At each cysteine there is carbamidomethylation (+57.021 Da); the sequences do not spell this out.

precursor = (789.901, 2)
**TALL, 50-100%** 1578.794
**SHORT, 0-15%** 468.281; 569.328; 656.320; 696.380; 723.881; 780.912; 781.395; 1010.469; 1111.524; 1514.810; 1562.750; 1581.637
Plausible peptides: {"GPLK[+72.0211]TPIAAGHPSM[+15.9949]N": "40%"}
Observed mass: 1577.787 Da
Marked peaks: 468.281 b4, 569.328 b5, 656.320 y12^2+, 723.881 b14^2+, 781.395 prec-NH3^2+, 1010.469 y10, 1111.524 y11, 1578.794 prec

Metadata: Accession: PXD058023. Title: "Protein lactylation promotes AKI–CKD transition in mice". The specimen is from Mus musculus. Sample details: material: kidney. Peptides were produced with trypsin as the protease. Acquisition instrument: timsTOF Pro. Charge deconvolution was applied to those fragments whose charge was readable.